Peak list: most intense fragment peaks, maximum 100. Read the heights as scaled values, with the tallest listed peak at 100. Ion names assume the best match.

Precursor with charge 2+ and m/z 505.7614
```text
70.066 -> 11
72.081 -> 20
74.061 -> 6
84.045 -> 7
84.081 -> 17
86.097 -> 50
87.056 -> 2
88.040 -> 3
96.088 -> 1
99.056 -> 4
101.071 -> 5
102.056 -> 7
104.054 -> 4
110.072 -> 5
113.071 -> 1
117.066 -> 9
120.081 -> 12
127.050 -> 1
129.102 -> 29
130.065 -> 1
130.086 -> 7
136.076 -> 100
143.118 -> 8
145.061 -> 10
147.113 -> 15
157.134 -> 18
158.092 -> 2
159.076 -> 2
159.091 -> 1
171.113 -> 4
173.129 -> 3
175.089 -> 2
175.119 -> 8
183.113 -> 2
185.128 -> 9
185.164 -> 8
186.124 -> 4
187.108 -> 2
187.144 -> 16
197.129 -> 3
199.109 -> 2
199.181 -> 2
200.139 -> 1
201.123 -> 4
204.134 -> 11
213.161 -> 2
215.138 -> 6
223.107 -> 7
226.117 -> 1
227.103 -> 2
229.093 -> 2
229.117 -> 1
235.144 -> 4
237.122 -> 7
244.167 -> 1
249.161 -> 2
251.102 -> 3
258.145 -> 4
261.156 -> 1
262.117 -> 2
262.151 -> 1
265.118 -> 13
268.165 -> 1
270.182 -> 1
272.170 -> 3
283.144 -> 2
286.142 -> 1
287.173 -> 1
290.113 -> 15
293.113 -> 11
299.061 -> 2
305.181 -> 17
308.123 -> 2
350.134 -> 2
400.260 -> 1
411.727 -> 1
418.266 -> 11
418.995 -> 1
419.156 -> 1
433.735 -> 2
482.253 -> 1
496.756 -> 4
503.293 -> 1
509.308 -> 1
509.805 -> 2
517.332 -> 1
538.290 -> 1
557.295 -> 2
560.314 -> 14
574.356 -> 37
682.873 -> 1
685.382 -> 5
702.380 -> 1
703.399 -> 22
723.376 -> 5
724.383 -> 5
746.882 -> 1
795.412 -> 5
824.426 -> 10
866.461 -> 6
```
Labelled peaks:
147.113 → y1
204.134 → y2
305.181 → y3
418.266 → y4
517.332 → y5
574.356 → y6
703.399 → y7
866.461 → y8
433.735 → y8++
145.061 → b2
308.123 → b3
129.102 → y1-H2O
130.086 → y1-NH3
186.124 → y2-H2O
187.108 → y2-NH3
287.173 → y3-H2O
685.382 → y7-H2O
127.050 → b2-H2O
290.113 → b3-H2O
419.156 → b4-H2O
117.066 → a2
496.756 → parent-H2O++
159.076 → internal TG
185.164 → internal VL-CO
187.144 → internal LT-CO
197.129 → internal LT-H2O
213.161 → internal VL
215.138 → internal LT
223.107 → internal SY-CO
251.102 → internal SY
265.118 → internal YE-CO
270.182 → internal GVL
293.113 → internal YE
350.134 → internal YEG
72.081 → immonium V
74.061 → immonium T
84.045 → immonium E-H2O
84.081 → immonium K-NH3
86.097 → immonium L/I
102.056 → immonium E
136.076 → immonium Y
Peptide: GSYEGVLTGK
Estimated confidence: confident, 99%
Elemental formula: C44H71N11O16
Precursor error: +0.2 ppm
Explained intensity: 70%
Bond coverage: 8 of 9
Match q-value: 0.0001
Precursor neutral mass: 1009.508 Da

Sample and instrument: Proteins were subjected to digestion with trypsin.